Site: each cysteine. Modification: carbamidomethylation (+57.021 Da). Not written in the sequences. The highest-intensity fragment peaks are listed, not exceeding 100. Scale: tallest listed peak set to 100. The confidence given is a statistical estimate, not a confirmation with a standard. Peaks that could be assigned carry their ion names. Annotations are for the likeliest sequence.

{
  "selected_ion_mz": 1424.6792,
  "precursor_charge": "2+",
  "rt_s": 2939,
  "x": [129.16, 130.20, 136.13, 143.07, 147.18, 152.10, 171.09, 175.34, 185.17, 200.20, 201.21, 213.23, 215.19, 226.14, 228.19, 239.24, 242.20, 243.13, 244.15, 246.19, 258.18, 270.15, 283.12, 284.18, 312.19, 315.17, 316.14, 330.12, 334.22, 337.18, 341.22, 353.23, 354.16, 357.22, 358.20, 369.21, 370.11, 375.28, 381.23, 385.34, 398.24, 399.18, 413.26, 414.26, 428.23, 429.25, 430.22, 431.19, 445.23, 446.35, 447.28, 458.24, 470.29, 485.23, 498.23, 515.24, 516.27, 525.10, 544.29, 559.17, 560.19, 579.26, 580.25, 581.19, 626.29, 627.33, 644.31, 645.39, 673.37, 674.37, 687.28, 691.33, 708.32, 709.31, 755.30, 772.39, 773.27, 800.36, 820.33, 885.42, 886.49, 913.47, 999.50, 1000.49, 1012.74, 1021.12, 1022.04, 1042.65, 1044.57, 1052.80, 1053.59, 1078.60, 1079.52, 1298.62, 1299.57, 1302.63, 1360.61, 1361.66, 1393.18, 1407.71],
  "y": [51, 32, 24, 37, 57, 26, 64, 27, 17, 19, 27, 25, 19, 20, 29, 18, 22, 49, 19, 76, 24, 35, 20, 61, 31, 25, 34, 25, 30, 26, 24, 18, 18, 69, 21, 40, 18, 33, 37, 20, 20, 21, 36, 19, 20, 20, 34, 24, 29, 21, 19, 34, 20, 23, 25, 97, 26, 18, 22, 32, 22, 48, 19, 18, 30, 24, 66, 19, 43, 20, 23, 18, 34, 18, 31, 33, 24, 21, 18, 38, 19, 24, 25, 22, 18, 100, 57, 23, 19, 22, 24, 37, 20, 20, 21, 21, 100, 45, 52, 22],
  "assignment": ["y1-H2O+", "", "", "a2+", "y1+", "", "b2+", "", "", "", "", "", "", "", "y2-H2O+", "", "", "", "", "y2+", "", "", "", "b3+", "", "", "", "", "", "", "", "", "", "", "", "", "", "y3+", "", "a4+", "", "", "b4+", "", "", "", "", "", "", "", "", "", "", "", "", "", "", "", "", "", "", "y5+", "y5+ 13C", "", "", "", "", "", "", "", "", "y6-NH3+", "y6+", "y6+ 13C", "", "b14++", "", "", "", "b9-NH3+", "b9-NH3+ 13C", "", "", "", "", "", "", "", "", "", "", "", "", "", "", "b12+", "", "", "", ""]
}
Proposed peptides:
1. AVIESEN(+0.98)SAERDQLLENLQEGM(+15.99)EVK (30%)
2. something unlisted (70%)
Observed mass: 2847.344 Da

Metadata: Taxonomy: Escherichia coli. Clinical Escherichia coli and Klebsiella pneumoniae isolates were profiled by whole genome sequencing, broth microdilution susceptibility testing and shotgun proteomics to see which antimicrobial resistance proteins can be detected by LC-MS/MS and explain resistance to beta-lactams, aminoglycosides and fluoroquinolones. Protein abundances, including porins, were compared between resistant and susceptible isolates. Sample details: material: cell pellet; medium: Mueller-Hinton II broth; time: overnight culture. The digest was prepared with trypsin. Acquisition details: instrument Orbitrap Fusion Lumos, fragmentation HCD. The fragment scans are low resolution (about ±0.5 m/z).